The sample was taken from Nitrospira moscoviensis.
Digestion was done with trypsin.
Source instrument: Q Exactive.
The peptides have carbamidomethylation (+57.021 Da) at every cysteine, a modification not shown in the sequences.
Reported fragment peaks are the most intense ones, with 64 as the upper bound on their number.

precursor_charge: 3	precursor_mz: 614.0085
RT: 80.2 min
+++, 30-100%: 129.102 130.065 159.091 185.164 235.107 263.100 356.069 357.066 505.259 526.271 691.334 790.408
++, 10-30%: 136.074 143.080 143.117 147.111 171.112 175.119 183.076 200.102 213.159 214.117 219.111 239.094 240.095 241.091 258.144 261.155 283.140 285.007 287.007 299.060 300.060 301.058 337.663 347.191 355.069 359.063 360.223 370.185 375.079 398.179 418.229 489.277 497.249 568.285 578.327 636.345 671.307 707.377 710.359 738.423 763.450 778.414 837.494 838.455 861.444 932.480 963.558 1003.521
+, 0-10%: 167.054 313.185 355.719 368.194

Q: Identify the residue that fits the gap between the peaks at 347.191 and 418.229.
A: The residue mass of alanine (A) is 71.037, which matches the gap of 71.038.

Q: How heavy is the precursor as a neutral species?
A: Result 1839.004 Da; calc: (m/z − 1.00728) × 3.

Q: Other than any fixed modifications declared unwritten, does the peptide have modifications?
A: Nope.

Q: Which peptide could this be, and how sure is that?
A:
1. VLKPGGWVAAAVWSAAEK, probability 0.99

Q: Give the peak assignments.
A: 129.10 is y1-H2O | 147.11 is y1 | 159.09 is immonium W | 185.16 is a2 | 213.16 is b2 | 214.12 is internal AAA | 258.14 is y2-H2O | 313.19 is internal VAAA | 337.66 is y6-NH3 2+ | 347.19 is y3 | 398.18 is internal PGGW | 418.23 is y4 | 497.25 is internal PGGWV | 505.26 is y5 | 568.29 is internal PGGWVA | 691.33 is y6 | 738.42 is b7 | 790.41 is y7 | 837.49 is b8 | 838.46 is b17-H2O 2+ | 861.44 is y8 | 932.48 is y9 | 1003.52 is y10
Probably co-isolated: FKMESVTELAAFTAAAR (3+), giving 175.12 is y1 | 489.28 is y5 | 636.35 is y6 | 707.38 is y7 | 778.41 is y8